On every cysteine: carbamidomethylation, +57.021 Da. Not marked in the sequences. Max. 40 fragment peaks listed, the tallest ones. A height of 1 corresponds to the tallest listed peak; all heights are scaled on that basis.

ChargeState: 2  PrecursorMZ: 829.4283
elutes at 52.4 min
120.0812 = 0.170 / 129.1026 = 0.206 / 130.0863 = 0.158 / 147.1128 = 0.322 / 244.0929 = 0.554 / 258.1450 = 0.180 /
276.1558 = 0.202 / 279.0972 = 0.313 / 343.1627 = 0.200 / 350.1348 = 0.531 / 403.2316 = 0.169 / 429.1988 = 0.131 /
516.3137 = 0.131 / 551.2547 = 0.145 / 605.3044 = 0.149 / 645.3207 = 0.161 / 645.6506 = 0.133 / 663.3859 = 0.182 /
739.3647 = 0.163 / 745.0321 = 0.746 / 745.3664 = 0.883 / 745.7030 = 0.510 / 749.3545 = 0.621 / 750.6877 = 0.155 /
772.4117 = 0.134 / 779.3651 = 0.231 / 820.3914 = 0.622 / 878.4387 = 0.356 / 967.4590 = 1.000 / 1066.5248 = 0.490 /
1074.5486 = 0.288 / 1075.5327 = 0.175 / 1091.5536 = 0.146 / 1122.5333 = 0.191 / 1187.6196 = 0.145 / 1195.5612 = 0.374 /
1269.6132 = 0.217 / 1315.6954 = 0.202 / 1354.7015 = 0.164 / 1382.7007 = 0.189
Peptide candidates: none found
Observed mass: 1656.842 Da

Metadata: Source organism: Mus musculus. Mice with colitis induced by dextran sodium sulfate were compared with control mice to test how peripheral intestinal inflammation changes cerebrospinal fluid protein composition. Label-free proteomics was run on single-animal CSF samples. Sample conditions: material: cerebrospinal fluid; extract: ENRICH-iST bead enrichment. Protein digestion was performed with trypsin. The peptides were measured on Q Exactive.